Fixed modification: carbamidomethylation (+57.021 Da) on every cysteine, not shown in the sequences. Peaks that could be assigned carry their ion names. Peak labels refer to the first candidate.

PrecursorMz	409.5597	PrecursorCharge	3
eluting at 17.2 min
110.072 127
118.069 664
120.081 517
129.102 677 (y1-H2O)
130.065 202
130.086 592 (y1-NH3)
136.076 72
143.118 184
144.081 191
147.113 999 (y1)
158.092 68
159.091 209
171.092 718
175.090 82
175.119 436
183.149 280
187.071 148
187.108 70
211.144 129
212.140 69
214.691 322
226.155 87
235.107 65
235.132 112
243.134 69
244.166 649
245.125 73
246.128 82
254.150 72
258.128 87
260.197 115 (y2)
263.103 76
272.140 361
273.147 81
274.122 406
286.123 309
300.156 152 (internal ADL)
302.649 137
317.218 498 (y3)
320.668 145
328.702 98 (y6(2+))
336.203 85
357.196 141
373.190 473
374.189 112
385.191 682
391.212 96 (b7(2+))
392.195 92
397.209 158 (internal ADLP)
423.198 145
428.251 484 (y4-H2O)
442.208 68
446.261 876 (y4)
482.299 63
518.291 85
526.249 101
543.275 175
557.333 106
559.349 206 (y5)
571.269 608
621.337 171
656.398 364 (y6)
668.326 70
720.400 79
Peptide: RDADLPLEGLK (90%)
Formula: C53H91N15O18 | Theoretical neutral mass: 1225.6667 Da | Precursor mass error: -7.6 ppm | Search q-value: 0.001 | Protein: Uncharacterized protein (BRADI_4g31206v3, A0A0Q3EVP4) | Residues: 127-137 | Taxon: Brachypodium distachyon | Residues whose order the peaks leave open: R1-L5

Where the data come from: Material from Brachypodium distachyon was analysed. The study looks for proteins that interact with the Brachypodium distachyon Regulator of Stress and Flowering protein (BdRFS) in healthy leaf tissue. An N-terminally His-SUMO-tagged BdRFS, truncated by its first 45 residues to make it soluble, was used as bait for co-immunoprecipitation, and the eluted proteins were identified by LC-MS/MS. Experimental condition: material: leaf; health: healthy; extract: co-immunoprecipitation eluate, in-gel trypsin digest. enzyme=trypsin. MS2 spectra: HCD, acquired on Q Exactive HF.